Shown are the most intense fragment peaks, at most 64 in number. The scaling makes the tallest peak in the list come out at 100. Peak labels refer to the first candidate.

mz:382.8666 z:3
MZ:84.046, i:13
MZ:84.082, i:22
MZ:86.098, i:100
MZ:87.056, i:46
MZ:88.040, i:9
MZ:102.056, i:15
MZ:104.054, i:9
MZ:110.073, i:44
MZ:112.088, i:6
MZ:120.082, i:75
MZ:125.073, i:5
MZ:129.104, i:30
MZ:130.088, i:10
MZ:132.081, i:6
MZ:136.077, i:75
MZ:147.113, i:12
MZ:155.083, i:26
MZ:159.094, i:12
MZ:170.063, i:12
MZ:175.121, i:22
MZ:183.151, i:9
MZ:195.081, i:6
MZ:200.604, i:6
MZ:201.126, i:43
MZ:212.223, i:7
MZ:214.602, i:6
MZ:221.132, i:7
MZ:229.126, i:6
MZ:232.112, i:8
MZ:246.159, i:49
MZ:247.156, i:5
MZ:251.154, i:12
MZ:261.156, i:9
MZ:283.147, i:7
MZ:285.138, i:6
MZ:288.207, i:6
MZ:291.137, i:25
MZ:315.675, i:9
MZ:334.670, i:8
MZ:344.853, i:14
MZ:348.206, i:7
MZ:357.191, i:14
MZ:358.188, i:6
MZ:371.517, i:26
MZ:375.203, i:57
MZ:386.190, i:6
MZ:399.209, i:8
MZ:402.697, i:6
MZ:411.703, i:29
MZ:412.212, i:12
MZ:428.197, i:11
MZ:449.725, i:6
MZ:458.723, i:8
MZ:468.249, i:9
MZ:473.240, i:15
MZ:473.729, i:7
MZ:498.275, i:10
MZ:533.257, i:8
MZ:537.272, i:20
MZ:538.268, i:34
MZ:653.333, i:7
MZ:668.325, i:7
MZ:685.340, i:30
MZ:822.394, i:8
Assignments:
imm(E-18)	84.046
imm(L/I)	86.098
a1	87.056
imm(E)	102.056
imm(H)	110.073
imm(R-17)	112.088
imm(F)	120.082
imm(Y)	136.077
y1	175.121
b2-17	195.081
y2	246.159
LH internal	251.154
HF internal	285.138
y8^3	344.853
PLH internal	348.206
y3-18	357.191
y3	375.203
y6-18^2	402.697
y6^2	411.703
y7^2	468.249
y4	538.268
y5	685.340
y6	822.394
Peptide call: NPLHFYEAR (99%)
Modifications: none
Formula: C53H75N15O14
Monoisotopic mass: 1145.5618 Da
Intensity explained: 59%
Protein: Nidogen-2 (NID2, Q14112)
Residues: 63-71
Species: Homo sapiens
Measured neutral mass: 1145.578 Da
Peptide ends: one end was not made by the enzyme

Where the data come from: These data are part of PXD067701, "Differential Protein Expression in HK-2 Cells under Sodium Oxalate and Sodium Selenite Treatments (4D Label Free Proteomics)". Sample from Homo sapiens. Protease used: trypsin. The instrument was Q Exactive, and the fragmentation method was HCD.